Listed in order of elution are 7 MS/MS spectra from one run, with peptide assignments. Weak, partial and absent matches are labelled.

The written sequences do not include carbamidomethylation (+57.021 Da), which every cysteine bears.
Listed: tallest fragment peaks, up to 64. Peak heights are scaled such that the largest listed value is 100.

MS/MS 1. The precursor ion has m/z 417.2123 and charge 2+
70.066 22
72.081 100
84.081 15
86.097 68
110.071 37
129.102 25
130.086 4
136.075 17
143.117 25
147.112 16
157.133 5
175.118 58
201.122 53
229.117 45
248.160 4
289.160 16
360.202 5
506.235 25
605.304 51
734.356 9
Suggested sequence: VEVMAER (0.98)
Formula: C34H60N10O12S | Calculated monoisotopic mass: 832.4113 Da | Cleavages seen: 3 of 6
Fragment ions:
72.08	V immonium
175.12	y1
201.12	a2
605.30	y5
229.12	b2
506.24	y4

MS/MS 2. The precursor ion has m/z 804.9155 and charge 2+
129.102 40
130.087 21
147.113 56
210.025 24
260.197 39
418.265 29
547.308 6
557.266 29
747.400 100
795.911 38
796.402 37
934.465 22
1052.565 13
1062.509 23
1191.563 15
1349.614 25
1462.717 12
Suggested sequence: DARVDYTLQEGTLK (0.75) or DARVDYTIQEGTLK (0.25)
These differ only by I and L, which have the same mass.
Fragment ions, taking the likeliest candidate:
747.40	y13++
147.11	y1
129.10	y1-H2O
260.20	y2
795.91	parent-H2O++
796.40	parent-NH3++
418.27	y4
557.27	b5
934.47	b8
130.09	y1-NH3
1191.56	b10
1052.57	y9
1462.72	b13
547.31	y5

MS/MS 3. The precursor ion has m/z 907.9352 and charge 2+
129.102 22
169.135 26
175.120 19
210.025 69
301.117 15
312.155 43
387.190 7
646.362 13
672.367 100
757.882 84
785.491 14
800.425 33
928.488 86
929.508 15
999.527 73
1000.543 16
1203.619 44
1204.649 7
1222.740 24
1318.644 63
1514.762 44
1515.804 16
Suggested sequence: DGQPVDGFAGAQPESAIR (0.90)
Formula: C77H119N23O28 | Calculated monoisotopic mass: 1813.8595 Da | Cleavages seen: 8 of 17
Fragment ions:
672.37	y6
928.49	y9
757.88	y15++
999.53	y10
1318.64	y13
1514.76	y15
1203.62	y12
312.16	PVD internal
800.43	y7
175.12	y1
301.12	b3

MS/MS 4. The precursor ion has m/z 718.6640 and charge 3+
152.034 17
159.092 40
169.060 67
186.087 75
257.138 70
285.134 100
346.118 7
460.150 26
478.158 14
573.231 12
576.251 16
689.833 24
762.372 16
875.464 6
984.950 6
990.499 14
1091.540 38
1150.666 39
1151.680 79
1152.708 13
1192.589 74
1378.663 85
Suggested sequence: GQCSETIWTTDLSHEYVK (0.90)
Formula: C93H140N24O33S | Calculated monoisotopic mass: 2152.9735 Da | Cleavages seen: 8 of 17
Fragment ions:
1378.66	y11
186.09	b2
1192.59	y10
169.06	b2-NH3
159.09	W immonium
1091.54	y9
689.83	y11++
762.37	y6
990.50	y8
478.16	CSET internal
346.12	b3
984.95	y16++
875.46	y7

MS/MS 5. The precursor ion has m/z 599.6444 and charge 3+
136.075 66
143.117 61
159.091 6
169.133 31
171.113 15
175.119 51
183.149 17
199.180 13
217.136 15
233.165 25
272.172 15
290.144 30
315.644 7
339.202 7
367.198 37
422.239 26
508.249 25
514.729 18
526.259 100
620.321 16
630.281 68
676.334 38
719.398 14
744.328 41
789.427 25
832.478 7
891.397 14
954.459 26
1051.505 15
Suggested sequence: LFSDIGLPPINPQDDR (0.90)
Formula: C80H125N21O26 | Calculated monoisotopic mass: 1795.9105 Da | Cleavages seen: 6 of 15
Fragment ions:
526.26	y9++
630.28	y5
143.12	IG-CO internal
175.12	y1
744.33	y6
290.14	y2
954.46	y8
422.24	PPIN internal
233.17	a2
1051.51	y9
171.11	IG internal
315.64	y5++

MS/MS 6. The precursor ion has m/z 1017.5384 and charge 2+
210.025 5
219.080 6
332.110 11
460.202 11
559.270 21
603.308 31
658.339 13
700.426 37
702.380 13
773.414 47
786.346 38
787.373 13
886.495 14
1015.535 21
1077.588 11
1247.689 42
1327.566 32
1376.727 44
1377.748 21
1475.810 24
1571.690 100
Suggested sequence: SKEDVVEGLETFPETLLK (0.90)
Formula: C91H148N20O32 | Calculated monoisotopic mass: 2033.0569 Da | Cleavages seen: 6 of 17
Fragment ions:
1376.73	y12
1247.69	y11
700.43	y6
1475.81	y13
559.27	b5
658.34	b6
787.37	b7
1077.59	y9
460.20	b4

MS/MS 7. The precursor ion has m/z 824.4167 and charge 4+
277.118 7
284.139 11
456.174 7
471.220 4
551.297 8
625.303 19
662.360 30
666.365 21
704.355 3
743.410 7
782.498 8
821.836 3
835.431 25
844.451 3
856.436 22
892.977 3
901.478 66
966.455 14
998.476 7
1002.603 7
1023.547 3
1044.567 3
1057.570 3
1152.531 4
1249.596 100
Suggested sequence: RLTQIGLKEEYPGTTNPFPWMSEIMDLK (0.90)
Formula: C149H232N36O44S2 | Calculated monoisotopic mass: 3293.6465 Da | Cleavages seen: 9 of 27
Fragment ions:
1249.60	y10
901.48	b16++
835.43	y7
666.37	b11++
625.30	y10++
966.46	y8
284.14	PW internal
782.50	b7
743.41	b13++
1152.53	y9
471.22	PGTTN internal
1023.55	b18++
892.98	b16-NH3++
844.45	b15++

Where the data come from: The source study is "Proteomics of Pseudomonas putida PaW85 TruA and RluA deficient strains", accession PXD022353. The sample under study is from Pseudomonas putida KT2440. The sample: strain: PaW85 (KT2440 isogenic); material: whole cells; genotype: wild type; medium: M9 glucose + casamino acids; time: mid-log phase. Digestion: trypsin. The instrument in this experiment was LTQ Orbitrap XL.